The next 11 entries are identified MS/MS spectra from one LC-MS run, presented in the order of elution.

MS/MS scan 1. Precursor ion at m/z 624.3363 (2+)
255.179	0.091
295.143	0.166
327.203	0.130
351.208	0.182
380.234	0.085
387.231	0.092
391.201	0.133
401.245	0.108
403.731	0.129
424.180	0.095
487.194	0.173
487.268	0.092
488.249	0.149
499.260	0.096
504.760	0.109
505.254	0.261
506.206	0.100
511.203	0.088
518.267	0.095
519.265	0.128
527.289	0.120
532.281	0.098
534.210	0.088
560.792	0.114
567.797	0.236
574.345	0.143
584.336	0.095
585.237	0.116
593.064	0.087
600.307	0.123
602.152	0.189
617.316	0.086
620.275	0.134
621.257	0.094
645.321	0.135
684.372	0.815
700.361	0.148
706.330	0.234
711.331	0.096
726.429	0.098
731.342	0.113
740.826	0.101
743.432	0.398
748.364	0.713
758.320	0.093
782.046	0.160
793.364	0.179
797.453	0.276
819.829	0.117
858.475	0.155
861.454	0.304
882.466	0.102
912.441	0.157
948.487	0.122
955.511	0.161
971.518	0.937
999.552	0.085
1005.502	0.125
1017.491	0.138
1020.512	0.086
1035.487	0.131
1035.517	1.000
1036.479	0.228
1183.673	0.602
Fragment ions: 391.201 is y3 +M[+15.9949]PK, 620.275 is y5 +DN, 748.364 is y6 +K, 861.454 is y7 +L, 948.487 is y8 +S, 1035.517 is y9 +S, 518.267 is y9 2+, 567.797 is y10 2+ +V, 387.231 is b4, 743.432 is b7 +LKD, 327.203 is y3-CH4SO, 684.372 is y6-CH4SO, 731.342 is y6-NH3, 797.453 is y7-CH4SO, 971.518 is y9-CH4SO
Proposed sequence: LVSSLKDNM[+15.9949]PK
Match confidence: very high
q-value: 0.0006

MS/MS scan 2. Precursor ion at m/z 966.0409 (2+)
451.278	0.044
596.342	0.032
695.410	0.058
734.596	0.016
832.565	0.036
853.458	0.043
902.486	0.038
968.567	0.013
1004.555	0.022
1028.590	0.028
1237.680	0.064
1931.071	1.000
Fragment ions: 596.342 is b5, 695.410 is b6 +V, 1004.555 is b9 +HAT, 1931.071 is p
Proposed sequence: KPELQVHATPEQVVVTR
Match confidence: high
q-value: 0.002

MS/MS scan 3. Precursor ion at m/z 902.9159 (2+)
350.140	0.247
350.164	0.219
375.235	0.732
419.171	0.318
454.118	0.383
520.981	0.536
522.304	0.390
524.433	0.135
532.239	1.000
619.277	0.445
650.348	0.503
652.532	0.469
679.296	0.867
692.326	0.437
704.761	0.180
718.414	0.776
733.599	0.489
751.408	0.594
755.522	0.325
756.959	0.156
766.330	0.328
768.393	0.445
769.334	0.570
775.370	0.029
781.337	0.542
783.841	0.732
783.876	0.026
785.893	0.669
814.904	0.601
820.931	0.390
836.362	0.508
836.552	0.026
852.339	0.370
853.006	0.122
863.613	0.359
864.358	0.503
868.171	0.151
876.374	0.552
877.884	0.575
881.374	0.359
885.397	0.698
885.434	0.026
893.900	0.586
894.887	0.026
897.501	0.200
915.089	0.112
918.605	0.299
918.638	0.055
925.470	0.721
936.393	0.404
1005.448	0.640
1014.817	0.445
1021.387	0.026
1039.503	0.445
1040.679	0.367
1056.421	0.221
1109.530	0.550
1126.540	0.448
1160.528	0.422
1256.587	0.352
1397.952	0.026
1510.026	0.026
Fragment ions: 522.304 is y4, 650.348 is y5 +Q, 751.408 is y6 +T, 925.470 is y8 +SS, 1039.503 is y9 +N, 1126.540 is y10 +S, 350.140 is b3 +FSD, 679.296 is b6 +SLE, 766.330 is b7 +S, 1109.530 is y10-NH3, 619.277 is y11-H2O 2+, 532.239 is b5-H2O, 893.900 is p-H2O 2+
Proposed sequence: FSDSLESNSSTQFEVK
Match confidence: high
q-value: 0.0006

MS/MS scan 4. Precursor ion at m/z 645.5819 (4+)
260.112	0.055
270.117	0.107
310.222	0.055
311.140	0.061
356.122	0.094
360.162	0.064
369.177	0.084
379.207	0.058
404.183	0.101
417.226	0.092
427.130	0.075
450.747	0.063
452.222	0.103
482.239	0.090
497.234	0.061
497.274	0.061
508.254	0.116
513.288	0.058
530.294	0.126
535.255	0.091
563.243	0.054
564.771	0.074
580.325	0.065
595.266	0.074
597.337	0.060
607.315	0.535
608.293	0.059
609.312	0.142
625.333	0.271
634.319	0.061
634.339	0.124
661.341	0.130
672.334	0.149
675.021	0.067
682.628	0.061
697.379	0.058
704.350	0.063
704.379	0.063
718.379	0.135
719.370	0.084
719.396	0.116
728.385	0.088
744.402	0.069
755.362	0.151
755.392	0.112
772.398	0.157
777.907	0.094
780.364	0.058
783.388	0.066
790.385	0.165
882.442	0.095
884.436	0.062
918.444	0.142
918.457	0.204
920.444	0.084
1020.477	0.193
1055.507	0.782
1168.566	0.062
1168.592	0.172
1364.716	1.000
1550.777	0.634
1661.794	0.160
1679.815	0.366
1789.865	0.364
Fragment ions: 417.226 is y4, 661.341 is y6 +MI, 790.385 is y7 +E, 918.444 is y8 +Q, 1055.507 is y9 +H, 1168.592 is y10 +I, 634.339 is y11 2+ +V, 1364.716 is y12 +P, 718.379 is y13 2+ +A, 1550.777 is y14 +D, 1679.815 is y15 +E, 704.350 is y19 3+, 625.333 is b6, 772.398 is b7 +F, 608.293 is b11 2+, 1789.865 is b16, 513.288 is y5-NH3, 1661.794 is y15-H2O, 452.222 is b4-NH3, 508.254 is b5-H2O, 607.315 is b6-H2O, 755.362 is b7-NH3, 882.442 is b8-H2O, 597.337 is a6, 744.402 is a7, 369.177 is int(PDGV), 379.207 is int(IHQ), 704.379 is int(PVIHQE)
Proposed sequence: QKPDGVFQEDAPVIHQEMIGGQR
Match confidence: very high
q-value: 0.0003

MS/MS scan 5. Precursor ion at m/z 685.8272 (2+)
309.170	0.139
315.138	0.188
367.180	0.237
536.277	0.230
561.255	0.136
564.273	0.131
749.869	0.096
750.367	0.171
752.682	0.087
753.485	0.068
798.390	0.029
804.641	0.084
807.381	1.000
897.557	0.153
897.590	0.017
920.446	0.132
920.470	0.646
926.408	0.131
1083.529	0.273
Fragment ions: 750.367 is y5, 807.381 is y6 +G, 920.470 is y7 +L, 1083.529 is y8 +Y, 564.273 is b5, 536.277 is a5
Proposed sequence: ASEYLGYWEPR
Match confidence: high
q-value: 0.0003

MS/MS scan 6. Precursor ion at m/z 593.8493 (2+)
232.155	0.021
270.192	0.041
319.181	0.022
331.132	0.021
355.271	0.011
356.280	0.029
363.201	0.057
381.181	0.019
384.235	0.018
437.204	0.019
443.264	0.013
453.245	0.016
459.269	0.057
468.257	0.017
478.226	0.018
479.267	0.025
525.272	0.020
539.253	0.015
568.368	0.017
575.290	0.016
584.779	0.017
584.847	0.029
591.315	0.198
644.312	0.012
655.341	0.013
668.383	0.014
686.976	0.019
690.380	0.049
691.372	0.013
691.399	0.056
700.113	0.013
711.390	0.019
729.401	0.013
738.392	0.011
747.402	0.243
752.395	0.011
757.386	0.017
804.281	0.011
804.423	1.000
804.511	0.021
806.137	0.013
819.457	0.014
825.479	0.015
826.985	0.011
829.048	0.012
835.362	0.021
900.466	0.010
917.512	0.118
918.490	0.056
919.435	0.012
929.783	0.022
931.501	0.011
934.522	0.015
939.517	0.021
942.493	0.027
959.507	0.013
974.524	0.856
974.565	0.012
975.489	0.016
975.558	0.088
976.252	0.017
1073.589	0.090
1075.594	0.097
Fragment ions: 363.201 is y3 +TSR, 478.226 is y4 +D, 591.315 is y5 +L, 690.380 is y6 +V, 747.402 is y7 +G, 804.423 is y8 +G, 917.512 is y9 +L, 974.524 is y10 +G, 1073.589 is y11 +V, 729.401 is y7-H2O, 900.466 is y9-NH3, 584.847 is p-H2O 2+
Proposed sequence: IVGLGGVLDTSR
Match confidence: very high
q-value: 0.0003
Taxon: Plasmodium berghei

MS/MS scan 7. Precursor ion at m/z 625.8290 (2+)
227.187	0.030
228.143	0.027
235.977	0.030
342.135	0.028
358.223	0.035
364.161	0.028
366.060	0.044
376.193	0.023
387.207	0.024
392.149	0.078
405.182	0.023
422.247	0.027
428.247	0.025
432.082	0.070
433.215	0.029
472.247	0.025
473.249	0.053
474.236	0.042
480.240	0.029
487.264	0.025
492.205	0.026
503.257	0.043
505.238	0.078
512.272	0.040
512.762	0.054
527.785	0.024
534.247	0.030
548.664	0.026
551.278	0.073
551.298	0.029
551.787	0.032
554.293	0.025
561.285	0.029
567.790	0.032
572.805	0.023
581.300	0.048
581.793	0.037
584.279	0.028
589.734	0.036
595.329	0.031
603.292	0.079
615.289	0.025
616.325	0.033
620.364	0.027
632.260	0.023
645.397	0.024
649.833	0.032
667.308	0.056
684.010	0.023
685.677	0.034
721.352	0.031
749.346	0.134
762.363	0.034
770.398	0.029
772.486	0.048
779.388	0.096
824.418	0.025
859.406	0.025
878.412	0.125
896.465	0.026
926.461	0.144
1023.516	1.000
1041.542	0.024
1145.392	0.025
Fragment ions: 422.247 is y3 +FQK, 551.278 is y4 +E, 779.388 is y6 +LD, 926.461 is y7 +F, 1023.516 is y8 +P, 472.247 is b4, 534.247 is y4-NH3, 762.363 is y6-NH3, 503.257 is y8-H2O 2+, 749.346 is int(PFLDEF)
Proposed sequence: VQPFLDEFQK
Match confidence: very high
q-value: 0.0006

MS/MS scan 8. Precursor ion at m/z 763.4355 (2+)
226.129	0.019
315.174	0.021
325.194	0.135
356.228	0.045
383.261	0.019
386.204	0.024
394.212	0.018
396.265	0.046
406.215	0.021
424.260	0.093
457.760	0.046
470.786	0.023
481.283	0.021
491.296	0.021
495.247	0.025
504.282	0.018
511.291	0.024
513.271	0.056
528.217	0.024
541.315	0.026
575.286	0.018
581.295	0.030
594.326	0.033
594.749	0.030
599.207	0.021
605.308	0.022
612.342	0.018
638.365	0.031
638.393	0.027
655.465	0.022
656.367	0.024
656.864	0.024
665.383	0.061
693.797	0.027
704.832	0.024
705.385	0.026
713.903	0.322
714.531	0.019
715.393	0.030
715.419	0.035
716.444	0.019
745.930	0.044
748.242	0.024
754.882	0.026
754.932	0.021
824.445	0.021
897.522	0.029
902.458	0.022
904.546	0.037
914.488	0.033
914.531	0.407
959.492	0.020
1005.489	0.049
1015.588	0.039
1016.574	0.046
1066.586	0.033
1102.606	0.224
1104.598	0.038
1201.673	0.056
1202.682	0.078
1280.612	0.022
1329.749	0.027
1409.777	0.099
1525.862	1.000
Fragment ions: 504.282 is y4, 716.444 is y6 +LV, 914.531 is y8 +PT, 1015.588 is y9 +T, 1102.606 is y10 +S, 1201.673 is y11 +V, 1329.749 is y12 +Q, 665.383 is y12 2+, 713.903 is y13 2+ +P, 325.194 is b3 +VPQ, 424.260 is b4 +V, 511.291 is b5 +S, 612.342 is b6 +T, 897.522 is y8-NH3, 656.367 is y12-H2O 2+, 656.864 is y12-NH3 2+, 1409.777 is y13-NH3, 705.385 is y13-NH3 2+, 594.326 is b6-H2O, 396.265 is a4, 754.932 is p-NH3 2+, 1525.862 is p, 513.271 is int(PQVST), 1202.682 is y11 isotope
Proposed sequence: VPQVSTPTLVEISR
Match confidence: very high
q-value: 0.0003

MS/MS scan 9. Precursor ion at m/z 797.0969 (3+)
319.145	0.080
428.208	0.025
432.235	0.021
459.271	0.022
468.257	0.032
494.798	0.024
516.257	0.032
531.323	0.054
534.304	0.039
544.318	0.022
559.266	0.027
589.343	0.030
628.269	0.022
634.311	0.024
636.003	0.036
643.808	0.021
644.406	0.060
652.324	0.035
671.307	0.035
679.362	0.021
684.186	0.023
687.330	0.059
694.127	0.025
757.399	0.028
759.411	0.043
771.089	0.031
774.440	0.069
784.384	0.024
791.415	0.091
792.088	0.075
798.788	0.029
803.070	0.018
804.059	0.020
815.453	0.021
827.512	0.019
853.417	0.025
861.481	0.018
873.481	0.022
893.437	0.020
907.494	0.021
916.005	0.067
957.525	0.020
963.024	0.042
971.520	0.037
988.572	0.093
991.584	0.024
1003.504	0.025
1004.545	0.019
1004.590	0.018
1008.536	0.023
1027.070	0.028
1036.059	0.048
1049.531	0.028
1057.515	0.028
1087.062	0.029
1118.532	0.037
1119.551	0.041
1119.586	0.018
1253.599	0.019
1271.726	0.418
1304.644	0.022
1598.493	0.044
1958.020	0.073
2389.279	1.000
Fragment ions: 531.323 is y5, 644.406 is y6 +I, 988.572 is y9 +SKE, 544.318 is y10 2+ +V, 1271.726 is y12 +PS, 815.453 is y15 2+ +KDD, 1958.020 is y18 +QSL, 1036.059 is y19 2+ +I, 319.145 is b3 +NGF, 1003.504 is b9, 1118.532 is b10 +D, 1027.070 is y19-H2O 2+, 791.415 is p-NH3 3+, 2389.279 is p
Proposed sequence: NGFIQSLKDDPSVSKEILAEAK
Match confidence: high
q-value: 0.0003
Taxon: Staphylococcus aureus

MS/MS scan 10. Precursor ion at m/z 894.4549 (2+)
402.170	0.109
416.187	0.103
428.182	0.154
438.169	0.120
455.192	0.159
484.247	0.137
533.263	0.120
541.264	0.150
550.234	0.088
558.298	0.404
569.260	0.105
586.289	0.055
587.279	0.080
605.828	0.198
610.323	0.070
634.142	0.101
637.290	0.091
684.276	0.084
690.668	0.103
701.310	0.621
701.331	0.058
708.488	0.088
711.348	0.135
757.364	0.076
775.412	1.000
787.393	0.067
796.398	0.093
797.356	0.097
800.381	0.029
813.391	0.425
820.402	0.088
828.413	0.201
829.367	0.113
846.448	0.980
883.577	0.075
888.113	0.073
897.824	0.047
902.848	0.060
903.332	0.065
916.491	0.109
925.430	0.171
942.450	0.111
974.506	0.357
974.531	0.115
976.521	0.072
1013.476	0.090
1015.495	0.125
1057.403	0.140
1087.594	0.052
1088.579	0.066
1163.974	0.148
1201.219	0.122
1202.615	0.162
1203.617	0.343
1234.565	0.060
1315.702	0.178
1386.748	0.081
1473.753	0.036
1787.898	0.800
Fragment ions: 775.412 is y7, 846.448 is y8 +A, 974.506 is y9 +Q, 1087.594 is y10 +I, 1202.615 is y11 +D, 1315.702 is y12 +L, 1386.748 is y13 +A, 1473.753 is y14 +S, 586.289 is b6, 701.310 is b7 +D, 942.450 is b9 +IQ, 1013.476 is b10 +A, 455.192 is b5-H2O, 569.260 is b6-NH3, 684.276 is b7-NH3, 796.398 is b8-H2O, 797.356 is b8-NH3, 925.430 is b9-NH3, 1787.898 is p
Proposed sequence: GQESALDIQAPEGFAVR
Match confidence: very high
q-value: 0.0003

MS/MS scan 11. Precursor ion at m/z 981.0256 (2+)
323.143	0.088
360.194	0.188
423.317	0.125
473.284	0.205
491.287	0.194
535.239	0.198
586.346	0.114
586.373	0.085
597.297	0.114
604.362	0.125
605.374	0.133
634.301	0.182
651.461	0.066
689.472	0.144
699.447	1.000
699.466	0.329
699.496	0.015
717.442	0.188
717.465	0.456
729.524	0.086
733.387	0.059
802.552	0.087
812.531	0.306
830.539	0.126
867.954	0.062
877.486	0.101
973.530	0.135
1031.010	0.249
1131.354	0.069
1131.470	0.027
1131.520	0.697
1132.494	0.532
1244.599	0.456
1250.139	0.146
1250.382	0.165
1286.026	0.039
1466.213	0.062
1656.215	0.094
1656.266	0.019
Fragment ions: 535.239 is y5, 634.301 is y6 +V, 1131.520 is y11, 1244.599 is y12 +L, 867.954 is y16 2+, 604.362 is b5, 717.465 is b6 +I, 830.539 is b7 +L, 699.447 is b6-H2O, 812.531 is b7-H2O, 491.287 is int(LIYT)
Proposed sequence: LLIYTILPDGEVVGDSEK
Match confidence: high
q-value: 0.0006

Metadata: Peptides were produced with trypsin as the protease.